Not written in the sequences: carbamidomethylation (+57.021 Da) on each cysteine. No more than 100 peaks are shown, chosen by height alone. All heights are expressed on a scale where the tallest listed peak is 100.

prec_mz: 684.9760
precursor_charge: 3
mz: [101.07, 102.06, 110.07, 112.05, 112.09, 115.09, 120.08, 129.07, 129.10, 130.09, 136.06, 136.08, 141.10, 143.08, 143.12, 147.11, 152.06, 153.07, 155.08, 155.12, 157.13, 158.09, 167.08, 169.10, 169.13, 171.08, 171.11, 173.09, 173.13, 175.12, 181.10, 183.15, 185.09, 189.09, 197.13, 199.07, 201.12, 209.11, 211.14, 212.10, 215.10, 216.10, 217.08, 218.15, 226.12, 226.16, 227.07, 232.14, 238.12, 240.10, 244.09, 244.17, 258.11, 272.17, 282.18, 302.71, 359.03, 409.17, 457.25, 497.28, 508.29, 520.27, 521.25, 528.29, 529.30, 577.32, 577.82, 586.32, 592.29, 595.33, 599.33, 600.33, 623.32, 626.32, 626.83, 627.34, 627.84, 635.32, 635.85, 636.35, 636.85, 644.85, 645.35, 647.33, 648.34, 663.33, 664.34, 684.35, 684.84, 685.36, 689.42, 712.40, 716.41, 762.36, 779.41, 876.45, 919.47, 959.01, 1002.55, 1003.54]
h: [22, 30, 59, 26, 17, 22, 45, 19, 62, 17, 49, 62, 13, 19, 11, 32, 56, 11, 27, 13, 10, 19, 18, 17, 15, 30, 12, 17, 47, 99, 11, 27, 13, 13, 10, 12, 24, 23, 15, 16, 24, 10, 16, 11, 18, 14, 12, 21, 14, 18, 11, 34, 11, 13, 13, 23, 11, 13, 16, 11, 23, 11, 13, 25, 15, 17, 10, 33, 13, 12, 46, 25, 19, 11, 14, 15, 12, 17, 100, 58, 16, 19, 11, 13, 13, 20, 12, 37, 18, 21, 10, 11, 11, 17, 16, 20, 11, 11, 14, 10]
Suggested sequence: RASITRSQPFM(+15.99)DFASS(+79.97)R, probability 0.75 / RASITRSQPFM(+15.99)DFAS(+79.97)SR, probability 0.15
Localization is not certain.
Observed mass: 2051.906 Da
Peak labels for the leading candidate:
| m/z | ion |
|---|---|
| 175.12 | y(1) |
| 647.33 | y(5) |
| 762.36 | y(6) |
| 577.32 | y(9)++ |
| 157.13 | y(1)-H2O |
| 244.17 | y(2)-H3PO4 |
| 635.85 | y(11)-H3PO4++ |
| 129.10 | a(1) |
| 158.09 | b(3)++ or y(1)-NH3 |
| 120.08 | immonium F |

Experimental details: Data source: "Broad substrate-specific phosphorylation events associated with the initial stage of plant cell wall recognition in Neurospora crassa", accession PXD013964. The material is from Neurospora crassa. Recorded for this sample: strain: FGSC 2489; genotype: wild type; medium: Vogel's salts, pre-grown on 2% sucrose; treatment: D-xylose; dose: 2 mM; time: 2 minute; extract: IMAC phosphopeptide enrichment. What were the spectra measured on? Q Exactive. Low-resolution MS/MS; allow 0.5 m/z on fragment masses.